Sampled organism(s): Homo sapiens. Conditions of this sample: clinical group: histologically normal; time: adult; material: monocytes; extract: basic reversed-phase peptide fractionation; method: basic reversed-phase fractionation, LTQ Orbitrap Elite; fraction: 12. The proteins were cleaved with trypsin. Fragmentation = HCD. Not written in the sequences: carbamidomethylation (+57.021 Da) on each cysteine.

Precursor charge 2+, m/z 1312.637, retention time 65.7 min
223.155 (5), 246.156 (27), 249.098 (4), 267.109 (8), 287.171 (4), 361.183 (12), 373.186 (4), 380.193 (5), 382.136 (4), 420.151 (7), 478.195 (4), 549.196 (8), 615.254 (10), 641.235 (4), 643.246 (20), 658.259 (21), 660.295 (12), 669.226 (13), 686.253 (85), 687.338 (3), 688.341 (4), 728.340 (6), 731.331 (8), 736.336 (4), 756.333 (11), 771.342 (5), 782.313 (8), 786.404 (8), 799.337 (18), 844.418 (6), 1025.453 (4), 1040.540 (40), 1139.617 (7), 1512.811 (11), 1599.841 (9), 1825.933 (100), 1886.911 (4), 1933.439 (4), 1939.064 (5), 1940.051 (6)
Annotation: 246.156 [y2 +AR]; 361.183 [y3 +D]; 660.295 [y6 +PSD]; 731.331 [y7 +A]; 844.418 [y8 +I]; 1040.540 [y10 +PV]; 1512.811 [y14]; 1599.841 [y15 +S]; 1825.933 [y17 +PE]; 420.151 [b3 +(carb)-FND]; 549.196 [b4 +E]; 686.253 [b5 +H]; 799.337 [b6 +I]; 669.226 [b5-NH3]; 782.313 [b6-NH3]; 658.259 [a5]; 771.342 [a6]; 249.098 [int. EH-H2O]; 267.109 [int. EH]; 380.193 [int. EHI]; 382.136 [int. DEH]; 687.338 [int. PESPYL]
Putative peptide: (carb)-FNDEHIPESPYLVPVIAPSDDAR, 0.99
Mods: carbamylation on the N-terminus
Elemental formula: C117H174N30O39
Explained intensity: 79%
Cleavages seen: 12 of 22
Protein match: Filamin-B (FLNB, O75369)
Position in protein: 2266-2288
Taxon: Homo sapiens
Order taken from the database: F1-D3, P7-E8, P10-V13, P14-V15, P18-D20, A22-R23